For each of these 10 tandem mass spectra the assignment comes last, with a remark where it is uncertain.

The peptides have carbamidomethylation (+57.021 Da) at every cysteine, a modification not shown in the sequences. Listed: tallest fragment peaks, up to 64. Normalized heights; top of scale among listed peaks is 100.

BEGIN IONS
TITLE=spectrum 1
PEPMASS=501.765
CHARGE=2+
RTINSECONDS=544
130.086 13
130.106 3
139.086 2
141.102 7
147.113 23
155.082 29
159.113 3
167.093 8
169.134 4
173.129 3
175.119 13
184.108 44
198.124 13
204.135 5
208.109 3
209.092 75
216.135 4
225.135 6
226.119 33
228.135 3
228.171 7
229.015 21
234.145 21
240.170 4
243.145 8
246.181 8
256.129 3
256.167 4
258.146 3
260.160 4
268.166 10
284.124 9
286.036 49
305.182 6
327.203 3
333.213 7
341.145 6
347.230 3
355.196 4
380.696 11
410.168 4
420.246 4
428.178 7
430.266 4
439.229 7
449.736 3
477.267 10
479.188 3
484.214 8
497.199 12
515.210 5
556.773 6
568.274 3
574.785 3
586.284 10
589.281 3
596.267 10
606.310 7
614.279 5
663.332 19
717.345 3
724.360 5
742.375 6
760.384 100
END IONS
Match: NKPGEGSSVK
Estimated confidence: 0.99
Competing matches: none
Modified residues: none | Neutral mass: 1001.515 Da
Fragment ions: 130.086 is y1-NH3; 147.113 is y1; 225.135 is b2-H2O; 226.119 is b2-NH3; 228.171 is y2-H2O; 243.145 is b2; 246.181 is y2; 284.124 is internal PGE; 333.213 is y3; 341.145 is internal PGEG; 380.696 is y8++; 420.246 is y4; 428.178 is internal PGEGS; 477.267 is y5; 515.210 is internal PGEGSS; 589.281 is y6-NH3; 606.310 is y6; 663.332 is y7; 742.375 is y8-H2O; 760.384 is y8

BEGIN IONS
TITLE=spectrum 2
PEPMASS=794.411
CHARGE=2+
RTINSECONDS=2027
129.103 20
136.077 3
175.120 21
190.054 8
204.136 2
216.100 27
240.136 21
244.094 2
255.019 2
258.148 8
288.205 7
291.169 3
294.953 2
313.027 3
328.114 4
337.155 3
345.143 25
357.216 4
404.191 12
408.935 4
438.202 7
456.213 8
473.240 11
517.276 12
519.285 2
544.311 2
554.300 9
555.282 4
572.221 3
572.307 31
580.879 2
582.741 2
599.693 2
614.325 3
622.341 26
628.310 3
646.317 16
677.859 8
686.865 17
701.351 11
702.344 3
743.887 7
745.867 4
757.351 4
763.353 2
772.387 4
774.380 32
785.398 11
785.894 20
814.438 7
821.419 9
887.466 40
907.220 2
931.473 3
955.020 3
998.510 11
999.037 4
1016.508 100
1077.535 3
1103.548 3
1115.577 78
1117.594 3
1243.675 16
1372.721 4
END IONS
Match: TNEKVELQELNDR
Estimated confidence: 0.90
Competing matches: none
Modified residues: none | Neutral mass: 1586.807 Da
Fragment ions: 175.120 is y1; 216.100 is b2; 240.136 is internal EK-H2O; 244.094 is internal NE; 258.148 is internal EK; 328.114 is b3-NH3; 345.143 is b3; 357.216 is internal EKV; 404.191 is y3; 456.213 is b4-NH3; 473.240 is b4; 517.276 is y4; 544.311 is a5; 554.300 is b5-H2O; 555.282 is b5-NH3; 572.307 is b5; 622.341 is y10++; 628.310 is y5-H2O; 646.317 is y5; 677.859 is y11-H2O++; 686.865 is y11++; 701.351 is b6; 743.887 is y12++; 757.351 is y6-NH3; 774.380 is y6; 785.398 is precursor-H2O++; 785.894 is precursor-NH3++; 814.438 is b7; 887.466 is y7; 1016.508 is y8; 1115.577 is y9; 1243.675 is y10; 1372.721 is y11

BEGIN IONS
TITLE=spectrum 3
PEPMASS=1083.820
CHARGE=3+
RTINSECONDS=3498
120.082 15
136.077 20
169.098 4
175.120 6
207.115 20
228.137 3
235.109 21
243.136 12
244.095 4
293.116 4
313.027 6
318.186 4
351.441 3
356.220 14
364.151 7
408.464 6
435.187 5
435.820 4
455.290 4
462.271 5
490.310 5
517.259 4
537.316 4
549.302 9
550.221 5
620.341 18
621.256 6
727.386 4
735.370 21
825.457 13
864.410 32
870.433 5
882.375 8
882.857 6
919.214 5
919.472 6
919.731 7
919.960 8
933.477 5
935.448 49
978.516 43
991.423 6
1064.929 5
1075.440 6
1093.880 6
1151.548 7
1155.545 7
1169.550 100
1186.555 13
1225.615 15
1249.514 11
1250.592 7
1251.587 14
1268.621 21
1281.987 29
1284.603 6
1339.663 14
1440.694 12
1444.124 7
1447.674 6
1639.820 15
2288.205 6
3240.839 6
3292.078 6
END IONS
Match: AYEADAQEQRGAN[Deamidated]DQDFAVSFAEDASSSLR
Estimated confidence: 0.35
Competing matches: AYEADAQEQRGANDQ[Deamidated]DFAVSFAEDASSSLR (confidence 0.25); AYEADAQEQ[Deamidated]RGANDQDFAVSFAEDASSSLR (confidence 0.20); AYEADAQ[Deamidated]EQRGANDQDFAVSFAEDASSSLR (confidence 0.15)
Neutral mass: 3248.438 Da
Fragment ions (top candidate): 120.082 is immonium F; 136.077 is immonium Y; 175.120 is y1; 207.115 is a2; 235.109 is b2; 244.095 is internal DQ; 293.116 is internal YE; 318.186 is internal FAV; 364.151 is b3; 435.187 is b4; 462.271 is y4; 549.302 is y5; 550.221 is b5; 620.341 is y6; 621.256 is b6; 735.370 is y7; 864.410 is y8; 882.375 is b16++; 935.448 is y9; 991.423 is b18++; 1151.548 is y11-H2O; 1169.550 is y11; 1186.555 is y22++; 1249.514 is b23-NH3++; 1250.592 is y12-H2O; 1251.587 is y12-NH3; 1268.621 is y12; 1339.663 is y13

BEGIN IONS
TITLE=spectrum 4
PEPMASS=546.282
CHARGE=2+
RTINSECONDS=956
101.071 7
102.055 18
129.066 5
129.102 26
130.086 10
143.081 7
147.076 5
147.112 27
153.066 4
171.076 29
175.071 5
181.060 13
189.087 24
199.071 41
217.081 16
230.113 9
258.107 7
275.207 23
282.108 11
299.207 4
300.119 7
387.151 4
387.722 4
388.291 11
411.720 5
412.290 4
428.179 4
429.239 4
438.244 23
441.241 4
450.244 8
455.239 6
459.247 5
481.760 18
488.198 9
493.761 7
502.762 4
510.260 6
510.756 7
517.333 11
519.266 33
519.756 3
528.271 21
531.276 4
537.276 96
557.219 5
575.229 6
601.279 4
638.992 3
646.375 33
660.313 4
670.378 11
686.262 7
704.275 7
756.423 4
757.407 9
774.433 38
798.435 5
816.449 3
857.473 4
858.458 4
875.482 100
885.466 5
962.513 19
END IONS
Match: [Acetyl]-SSTQEEIKK
Estimated confidence: 0.99
Competing matches: none
Modified residues: acetylation on the N-terminus | Neutral mass: 1090.549 Da
Fragment ions: 101.071 is immonium Q; 102.055 is a1; 129.102 is y1-H2O; 130.086 is y1-NH3; 147.112 is y1; 189.087 is a2; 199.071 is b2-H2O; 217.081 is b2; 230.113 is internal TQ; 258.107 is internal QE; 275.207 is y2; 300.119 is b3-H2O; 387.151 is internal QEE; 387.722 is y6++; 388.291 is y3; 428.179 is b4-H2O; 429.239 is y7-H2O++; 438.244 is y7++; 481.760 is y8++; 488.198 is internal TQEE; 517.333 is y4; 537.276 is precursor-H2O++; 557.219 is b5-H2O; 575.229 is b5; 646.375 is y5; 686.262 is b6-H2O; 704.275 is b6; 756.423 is y6-H2O; 757.407 is y6-NH3; 774.433 is y6; 857.473 is y7-H2O; 858.458 is y7-NH3; 875.482 is y7; 962.513 is y8

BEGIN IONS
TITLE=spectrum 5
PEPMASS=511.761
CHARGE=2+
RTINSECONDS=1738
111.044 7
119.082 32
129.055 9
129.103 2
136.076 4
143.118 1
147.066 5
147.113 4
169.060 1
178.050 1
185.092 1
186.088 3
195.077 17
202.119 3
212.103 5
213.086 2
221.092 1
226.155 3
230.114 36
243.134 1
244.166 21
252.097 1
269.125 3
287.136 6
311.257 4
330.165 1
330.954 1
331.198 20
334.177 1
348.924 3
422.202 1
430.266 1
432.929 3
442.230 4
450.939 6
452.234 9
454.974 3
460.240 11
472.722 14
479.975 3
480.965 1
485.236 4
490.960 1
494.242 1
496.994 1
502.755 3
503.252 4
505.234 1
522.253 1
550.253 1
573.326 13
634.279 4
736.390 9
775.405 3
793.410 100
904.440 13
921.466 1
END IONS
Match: TQGYLESPK
Estimated confidence: 0.99
Competing matches: none
Modified residues: none | Neutral mass: 1021.507 Da
Fragment ions: 129.103 is y1-H2O; 136.076 is immonium Y; 147.113 is y1; 185.092 is internal SP; 186.088 is internal QG; 202.119 is a2; 212.103 is b2-H2O; 213.086 is b2-NH3; 221.092 is internal GY; 226.155 is y2-H2O; 230.114 is b2; 243.134 is internal LE; 244.166 is y2; 269.125 is b3-H2O; 287.136 is b3; 330.165 is internal LES; 331.198 is y3; 334.177 is internal GYL; 442.230 is y4-H2O; 452.234 is y8-H2O++; 460.240 is y4; 502.755 is precursor-H2O++; 503.252 is precursor-NH3++; 573.326 is y5; 736.390 is y6; 775.405 is y7-H2O; 793.410 is y7; 904.440 is y8-NH3; 921.466 is y8

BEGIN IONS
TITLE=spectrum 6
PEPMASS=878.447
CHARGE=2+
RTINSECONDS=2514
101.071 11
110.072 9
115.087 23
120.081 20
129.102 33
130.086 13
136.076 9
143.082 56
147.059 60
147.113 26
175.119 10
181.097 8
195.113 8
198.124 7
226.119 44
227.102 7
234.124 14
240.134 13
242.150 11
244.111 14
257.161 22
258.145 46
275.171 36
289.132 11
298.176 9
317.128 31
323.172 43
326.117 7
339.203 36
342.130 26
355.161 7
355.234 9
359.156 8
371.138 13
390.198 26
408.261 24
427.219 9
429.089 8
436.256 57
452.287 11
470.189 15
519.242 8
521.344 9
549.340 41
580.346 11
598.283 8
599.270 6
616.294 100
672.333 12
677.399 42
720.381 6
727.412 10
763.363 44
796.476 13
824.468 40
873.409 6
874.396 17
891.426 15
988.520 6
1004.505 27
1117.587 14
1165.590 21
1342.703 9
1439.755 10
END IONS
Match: [Carbamyl]-AAMPPQIIQFPEDQK
Estimated confidence: 0.99
Competing matches: none
Modified residues: carbamylation on the N-terminus | Neutral mass: 1754.879 Da
Fragment ions: 101.071 is immonium Q; 120.081 is immonium F; 129.102 is y1-H2O; 130.086 is y1-NH3; 147.113 is y1; 257.161 is y2-H2O; 258.145 is y2-NH3; 275.171 is y2; 289.132 is a3; 317.128 is b3; 323.172 is internal PPQ; 339.203 is internal PQI; 342.130 is internal PED; 355.234 is internal QII; 390.198 is y3; 436.256 is internal PPQI; 452.287 is internal PQII; 470.189 is internal PEDQ; 519.242 is y4; 549.340 is internal PPQII; 580.346 is internal PQIIQ; 598.283 is y5-H2O; 599.270 is y5-NH3; 616.294 is y5; 677.399 is internal PPQIIQ; 720.381 is y12++; 727.412 is internal PQIIQF; 763.363 is y6; 873.409 is y7-H2O; 874.396 is y7-NH3; 891.426 is y7; 1004.505 is y8; 1117.587 is y9; 1342.703 is y11; 1439.755 is y12

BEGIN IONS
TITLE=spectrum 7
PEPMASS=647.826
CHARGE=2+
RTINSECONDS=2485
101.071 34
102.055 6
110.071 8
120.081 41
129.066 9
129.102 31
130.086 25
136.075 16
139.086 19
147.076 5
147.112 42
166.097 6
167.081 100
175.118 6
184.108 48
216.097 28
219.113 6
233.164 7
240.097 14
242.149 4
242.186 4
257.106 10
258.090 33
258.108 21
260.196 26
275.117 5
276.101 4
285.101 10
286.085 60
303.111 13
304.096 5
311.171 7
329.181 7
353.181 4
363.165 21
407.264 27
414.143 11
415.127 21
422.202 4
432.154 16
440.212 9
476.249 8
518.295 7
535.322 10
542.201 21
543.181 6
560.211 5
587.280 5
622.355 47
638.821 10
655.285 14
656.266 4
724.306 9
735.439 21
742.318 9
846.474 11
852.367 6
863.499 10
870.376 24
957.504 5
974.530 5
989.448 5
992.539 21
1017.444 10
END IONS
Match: [Carbamyl]-QMEQISQFLK
Estimated confidence: 0.99
Competing matches: none
Modified residues: carbamylation on the N-terminus | Neutral mass: 1293.637 Da
Fragment ions: 101.071 is immonium Q; 102.055 is immonium E; 120.081 is immonium F; 129.102 is y1-H2O; 130.086 is y1-NH3; 147.112 is y1; 216.097 is internal SQ; 240.097 is internal EQ-H2O; 242.149 is internal QI; 242.186 is y2-H2O; 258.108 is internal EQ; 260.196 is y2; 275.117 is a2; 285.101 is b2-H2O; 286.085 is b2-NH3; 303.111 is b2; 311.171 is internal QIS-H2O; 329.181 is internal QIS; 363.165 is internal SQF; 407.264 is y3; 414.143 is b3-H2O; 415.127 is b3-NH3; 432.154 is b3; 476.249 is internal ISQF; 518.295 is y4-NH3; 535.322 is y4; 542.201 is b4-H2O; 543.181 is b4-NH3; 560.211 is b4; 622.355 is y5; 638.821 is precursor-H2O++; 655.285 is b5-H2O; 656.266 is b5-NH3; 735.439 is y6; 742.318 is b6-H2O; 846.474 is y7-NH3; 863.499 is y7; 870.376 is b7-H2O; 974.530 is y8-H2O; 992.539 is y8; 1017.444 is b8-H2O

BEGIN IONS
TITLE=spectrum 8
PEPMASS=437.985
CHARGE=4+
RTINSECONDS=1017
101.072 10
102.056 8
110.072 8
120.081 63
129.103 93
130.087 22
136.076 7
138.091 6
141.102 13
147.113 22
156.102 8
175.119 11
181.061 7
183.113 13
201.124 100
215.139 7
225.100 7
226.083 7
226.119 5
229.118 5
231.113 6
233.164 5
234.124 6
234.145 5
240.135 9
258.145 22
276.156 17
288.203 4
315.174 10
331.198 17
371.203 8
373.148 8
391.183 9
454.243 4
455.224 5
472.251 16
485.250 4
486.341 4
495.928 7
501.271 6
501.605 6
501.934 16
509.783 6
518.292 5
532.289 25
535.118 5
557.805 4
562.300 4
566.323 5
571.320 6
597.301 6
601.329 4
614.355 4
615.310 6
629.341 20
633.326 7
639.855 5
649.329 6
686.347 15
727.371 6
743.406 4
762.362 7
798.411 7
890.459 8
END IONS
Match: DLQNFLKKENKN[Deamidated]EK
Estimated confidence: 0.70
Competing matches: DLQNFLKKEN[Deamidated]KNEK (confidence 0.30)
Neutral mass: 1747.911 Da
Fragment ions (top candidate): 101.072 is immonium Q; 102.056 is immonium E; 120.081 is immonium F; 129.103 is y1-H2O; 130.087 is y1-NH3; 147.113 is y1; 201.124 is a2; 229.118 is b2; 258.145 is y2-H2O; 276.156 is y2; 391.183 is y3; 501.271 is y4-H2O; 509.783 is y8++; 557.805 is y9-NH3++; 566.323 is y9++; 615.310 is y5-H2O; 633.326 is y5; 639.855 is y10++; 762.362 is y6; 890.459 is y7

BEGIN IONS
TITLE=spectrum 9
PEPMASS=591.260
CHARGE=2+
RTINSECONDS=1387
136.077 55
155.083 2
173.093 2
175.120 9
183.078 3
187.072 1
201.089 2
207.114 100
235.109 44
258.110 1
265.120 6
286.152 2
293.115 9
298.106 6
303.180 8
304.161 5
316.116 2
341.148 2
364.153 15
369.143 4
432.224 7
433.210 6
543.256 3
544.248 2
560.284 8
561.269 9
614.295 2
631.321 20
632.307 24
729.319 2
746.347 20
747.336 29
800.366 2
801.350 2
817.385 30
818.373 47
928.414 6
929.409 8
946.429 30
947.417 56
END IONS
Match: AYEADAQ[Deamidated]EQR
Estimated confidence: 0.80
Competing matches: AYEADAQEQ[Deamidated]R (confidence 0.15)
Neutral mass: 1180.505 Da
Fragment ions (top candidate): 136.077 is immonium Y; 173.093 is internal EA-CO; 175.120 is y1; 183.078 is internal EA-H2O; 187.072 is internal AD; 201.089 is internal EA; 207.114 is a2; 235.109 is b2; 258.110 is internal EQ; 265.120 is internal YE-CO; 286.152 is y2-NH3; 293.115 is internal YE; 298.106 is internal EAD-H2O; 303.180 is y2; 316.116 is internal EAD; 364.153 is b3; 432.224 is y3; 543.256 is y4-H2O; 544.248 is y4-NH3; 561.269 is y4; 614.295 is y5-H2O; 632.307 is y5; 729.319 is y6-H2O; 747.336 is y6; 800.366 is y7-H2O; 801.350 is y7-NH3; 818.373 is y7; 929.409 is y8-H2O; 947.417 is y8

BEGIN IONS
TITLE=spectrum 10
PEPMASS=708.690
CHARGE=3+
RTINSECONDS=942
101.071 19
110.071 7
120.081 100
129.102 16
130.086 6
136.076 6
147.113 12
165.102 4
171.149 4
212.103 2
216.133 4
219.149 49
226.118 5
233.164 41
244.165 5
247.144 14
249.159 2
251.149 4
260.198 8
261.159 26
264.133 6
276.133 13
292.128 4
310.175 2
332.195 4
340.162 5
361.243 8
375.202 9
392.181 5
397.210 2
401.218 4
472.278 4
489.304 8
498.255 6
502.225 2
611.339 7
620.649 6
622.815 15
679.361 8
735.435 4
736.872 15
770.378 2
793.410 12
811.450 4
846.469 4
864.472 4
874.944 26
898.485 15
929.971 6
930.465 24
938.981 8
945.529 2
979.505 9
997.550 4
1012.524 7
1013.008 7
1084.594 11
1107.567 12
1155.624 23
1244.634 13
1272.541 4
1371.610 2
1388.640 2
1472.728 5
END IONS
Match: VFQYIDLHQDEFVQTLK at M+1
Estimated confidence: 0.80
Competing matches: VFQ[Deamidated]YIDLHQDEFVQTLK (confidence 0.05)
Neutral mass: 2123.048 Da (M+1 peak)
Fragment ions (top candidate): 101.071 is immonium Q; 110.071 is immonium H; 120.081 is immonium F; 129.102 is y1-H2O; 130.086 is y1-NH3; 136.076 is immonium Y; 147.113 is y1; 219.149 is a2; 247.144 is b2; 251.149 is internal LH; 260.198 is y2; 264.133 is internal QY-CO; 276.133 is internal FQ; 292.128 is internal QY; 361.243 is y3; 375.202 is b3; 392.181 is internal YID; 472.278 is y4-NH3; 489.304 is y4; 622.815 is y10++; 679.361 is y11++; 735.435 is y6; 736.872 is y12++; 793.410 is y13++; 846.469 is y7-H2O; 864.472 is y7; 874.944 is y14++; 929.971 is y15-H2O++; 930.465 is y15-NH3++; 938.981 is y15++; 979.505 is y8; 1012.524 is y16++; 1107.567 is y9; 1244.634 is y10; 1371.610 is b11-NH3; 1388.640 is b11; 1472.728 is y12

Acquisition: Taxon: Homo sapiens. Peptides were produced with trypsin as the protease. Fragmentation | HCD.